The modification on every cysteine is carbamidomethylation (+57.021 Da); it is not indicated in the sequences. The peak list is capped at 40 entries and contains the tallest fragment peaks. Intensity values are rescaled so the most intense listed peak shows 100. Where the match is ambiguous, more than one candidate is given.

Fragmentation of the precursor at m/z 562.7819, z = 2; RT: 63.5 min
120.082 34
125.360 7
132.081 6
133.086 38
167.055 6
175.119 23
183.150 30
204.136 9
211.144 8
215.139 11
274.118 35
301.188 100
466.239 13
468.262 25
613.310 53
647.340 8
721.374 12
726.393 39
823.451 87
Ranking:
1) DWPLFYQR: secure
Calculated monoisotopic mass: 1123.5451 Da
Bond coverage: 5 of 7
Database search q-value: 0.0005
Taxon: Brucella abortus
Measured neutral mass: 1123.549 Da
Marked peaks: 120.082 [imm. F] | 175.119 [y1+] | 183.150 [internal PL-CO] | 211.144 [internal PL] | 274.118 [a2+] | 466.239 [y3+] | 613.310 [y4+] | 726.393 [y5+] | 823.451 [y6+]

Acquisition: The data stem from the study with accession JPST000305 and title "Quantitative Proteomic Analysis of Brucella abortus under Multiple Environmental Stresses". Source species: Brucella abortus. Conditions of this sample: strain: 104-M; material: cells. Proteins were subjected to digestion with trypsin. The peptides were measured on Q Exactive.